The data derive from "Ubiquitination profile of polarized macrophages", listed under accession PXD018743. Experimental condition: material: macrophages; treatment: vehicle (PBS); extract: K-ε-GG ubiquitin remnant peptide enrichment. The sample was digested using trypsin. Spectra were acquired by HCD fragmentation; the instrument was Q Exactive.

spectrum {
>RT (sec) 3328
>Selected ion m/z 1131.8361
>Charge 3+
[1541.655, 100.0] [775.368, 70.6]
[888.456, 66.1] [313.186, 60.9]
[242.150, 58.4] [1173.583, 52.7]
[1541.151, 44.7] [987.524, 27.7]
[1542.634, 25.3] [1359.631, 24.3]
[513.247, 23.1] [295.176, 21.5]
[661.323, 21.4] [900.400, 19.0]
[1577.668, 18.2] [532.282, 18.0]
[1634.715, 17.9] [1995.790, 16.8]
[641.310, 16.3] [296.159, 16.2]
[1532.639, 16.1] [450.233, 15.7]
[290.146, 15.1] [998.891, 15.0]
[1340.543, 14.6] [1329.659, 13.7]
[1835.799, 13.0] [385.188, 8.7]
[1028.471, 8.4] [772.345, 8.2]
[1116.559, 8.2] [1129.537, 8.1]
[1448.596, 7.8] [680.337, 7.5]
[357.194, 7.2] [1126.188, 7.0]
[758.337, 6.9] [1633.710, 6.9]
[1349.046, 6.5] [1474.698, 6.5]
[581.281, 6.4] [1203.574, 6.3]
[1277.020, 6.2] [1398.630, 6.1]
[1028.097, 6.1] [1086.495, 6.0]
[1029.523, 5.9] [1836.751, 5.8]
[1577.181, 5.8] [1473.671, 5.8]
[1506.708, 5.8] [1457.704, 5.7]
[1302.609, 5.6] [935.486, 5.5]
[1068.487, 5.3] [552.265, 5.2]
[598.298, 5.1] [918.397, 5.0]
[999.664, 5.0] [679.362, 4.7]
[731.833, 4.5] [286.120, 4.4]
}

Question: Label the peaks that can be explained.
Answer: 242.150: b2, 286.120: PGM internal, 290.146: y2, 295.176: b3-H2O, 296.159: b3-NH3, 313.186: b3, 385.188: PGMV internal, 450.233: b5-NH3, 513.247: PGMVQ internal, 532.282: y3, 581.281: b6-NH3, 598.298: b6, 641.310: PGMVQQ internal, 661.323: y4, 679.362: b7-H2O, 680.337: y11²⁺, 758.337: y5-NH3, 775.368: y5, 888.456: y6, 918.397: y15²⁺, 935.486: b9-H2O, 987.524: y7, 1116.559: y8, 1173.583: y9, 1302.609: y10, 1340.543: y22-NH3²⁺, 1349.046: y22²⁺, 1359.631: y11, 1398.630: y23²⁺, 1473.671: y12, 1532.639: y26-NH3²⁺, 1541.151: y26²⁺, 1541.655: y26²⁺ 13C, 1633.710: y13, 1835.799: y15, 1995.790: y16

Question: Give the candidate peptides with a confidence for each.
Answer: QLAPGMVQQMQSVC(+57.02)SDC(+57.02)NGEGEVINEK(+114.04)DR (almost certain, 99%)

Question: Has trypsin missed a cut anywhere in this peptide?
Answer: No missed sites.

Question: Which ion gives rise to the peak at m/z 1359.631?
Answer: Peak m/z 1359.631 -> y11: the last 11 residues (GEGEVINEKDR), charge 1+.